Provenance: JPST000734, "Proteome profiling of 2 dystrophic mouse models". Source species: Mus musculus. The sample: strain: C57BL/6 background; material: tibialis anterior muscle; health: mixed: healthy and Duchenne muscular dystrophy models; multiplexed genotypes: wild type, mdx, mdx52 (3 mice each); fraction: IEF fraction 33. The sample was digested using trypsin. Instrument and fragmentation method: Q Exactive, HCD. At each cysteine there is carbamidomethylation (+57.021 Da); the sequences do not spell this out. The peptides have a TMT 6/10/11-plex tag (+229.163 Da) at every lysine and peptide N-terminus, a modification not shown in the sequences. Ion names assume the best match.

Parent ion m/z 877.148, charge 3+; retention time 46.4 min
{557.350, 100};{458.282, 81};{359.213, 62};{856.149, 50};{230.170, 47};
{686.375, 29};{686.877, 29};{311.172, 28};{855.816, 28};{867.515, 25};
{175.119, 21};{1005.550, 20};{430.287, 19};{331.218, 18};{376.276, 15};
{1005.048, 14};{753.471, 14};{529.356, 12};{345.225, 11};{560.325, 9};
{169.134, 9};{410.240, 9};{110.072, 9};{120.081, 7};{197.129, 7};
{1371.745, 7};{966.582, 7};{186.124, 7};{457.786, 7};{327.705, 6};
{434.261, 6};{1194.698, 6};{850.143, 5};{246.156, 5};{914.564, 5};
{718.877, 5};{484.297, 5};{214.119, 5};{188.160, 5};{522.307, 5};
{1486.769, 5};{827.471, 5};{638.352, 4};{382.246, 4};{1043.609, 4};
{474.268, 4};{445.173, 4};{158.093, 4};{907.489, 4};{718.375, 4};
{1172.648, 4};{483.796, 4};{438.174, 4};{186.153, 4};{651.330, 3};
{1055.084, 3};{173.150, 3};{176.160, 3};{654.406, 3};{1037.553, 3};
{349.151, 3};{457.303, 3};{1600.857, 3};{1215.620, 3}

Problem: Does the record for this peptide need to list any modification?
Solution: Yes, specifically oxidation on M14.

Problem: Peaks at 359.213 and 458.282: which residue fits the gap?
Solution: A difference of 99.069 is observed; it matches valine (V), residue mass 99.068.

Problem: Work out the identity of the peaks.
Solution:
* 557.35 = b3
* 458.28 = b2
* 359.21 = b1
* 856.15 = p-CH4SO^3+ M+1
* 230.17 = whole tag
* 686.38 = y10-CH4SO^2+
* 686.88 = y10-CH4SO^2+ M+1
* 311.17 = internal PVN
* 855.82 = p-CH4SO^3+
* 867.52 = b6
* 175.12 = y1
* 430.29 = a2
* 331.22 = a1
* 753.47 = b5
* 529.36 = a3
* 345.23 = y3
* 169.13 = internal VP-CO
* 410.24 = internal VPVN
* 197.13 = internal VP
* 1371.75 = y10-CH4SO
* 966.58 = b7
* 186.12 = internal VN-CO
* 1194.70 = b9
* 246.16 = y2
* 914.56 = y6-CH4SO
* 718.88 = y10^2+ M+1
* 214.12 = internal VN
* 1486.77 = y11-CH4SO
* 638.35 = internal PVNVLD
* 1043.61 = y7-CH4SO
* 474.27 = y4
* 158.09 = y1-NH3
* 718.38 = y10^2+
* 1172.65 = y8-CH4SO
* 654.41 = b4

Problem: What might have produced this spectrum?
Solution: EVVPVNVLDAQEEM[+15.9949]KEVAR
Est. probability: 99%
Runners-up: none in contention

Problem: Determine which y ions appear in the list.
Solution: y1, y2, y3, y4 and y10.

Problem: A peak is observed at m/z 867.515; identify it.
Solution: The annotation at m/z 867.515 is b6, which stands for the first 6 residues (EVVPVN), charge 1+.

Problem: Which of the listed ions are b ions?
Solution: b1, b2, b3, b4, b5, b6, b7 and b9.